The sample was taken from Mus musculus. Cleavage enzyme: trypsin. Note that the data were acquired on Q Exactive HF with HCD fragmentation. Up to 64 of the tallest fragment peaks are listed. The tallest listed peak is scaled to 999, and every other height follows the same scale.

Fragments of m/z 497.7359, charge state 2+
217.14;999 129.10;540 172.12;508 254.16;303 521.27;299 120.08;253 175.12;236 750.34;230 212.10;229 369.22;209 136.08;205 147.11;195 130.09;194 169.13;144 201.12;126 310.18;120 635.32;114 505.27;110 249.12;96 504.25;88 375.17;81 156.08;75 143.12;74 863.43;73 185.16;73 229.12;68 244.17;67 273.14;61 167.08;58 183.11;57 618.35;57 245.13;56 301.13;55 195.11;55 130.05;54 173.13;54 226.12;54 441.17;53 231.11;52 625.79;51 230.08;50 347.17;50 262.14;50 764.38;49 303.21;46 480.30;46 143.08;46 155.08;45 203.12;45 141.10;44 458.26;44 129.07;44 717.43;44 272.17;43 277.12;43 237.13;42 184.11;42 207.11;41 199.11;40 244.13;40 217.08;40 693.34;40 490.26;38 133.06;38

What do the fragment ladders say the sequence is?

The 2+ precursor at m/z 497.7359 corresponds to a neutral mass of 993.457 Da.

y ions in order from the C-terminus, measured from water plus a proton (19.018):
y1 147.11: +128.09 = K
y2 310.18: +163.07 = Y
y4 521.27: +211.09 = a mass that would fit N + P
y5 635.32: +114.05 = N
y6 750.34: +115.02 = D
y7 863.43: +113.09 = L/I
Delta (MH+ - last y): 131.03 = M

The steps fix MLDN[211.09]YK, where a mass stands for residues that they leave open. Read L as L or I.

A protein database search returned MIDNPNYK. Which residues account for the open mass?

Gap 211.09 -> PN (211.096)
Whole peptide: calculated 993.459 Da, measured 993.457.

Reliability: high, 99%
Explained peaks: 129.10 [y1-H2O], 130.09 [y1-NH3], 136.08 [Imm-Y], 147.11 [y1], 217.14 [a2], 245.13 [b2], 310.18 [y2], 375.17 [int(PNY)], 441.17 [int(DNPN)], 504.25 [y4-NH3], 521.27 [y4], 635.32 [y5], 750.34 [y6], 863.43 [y7]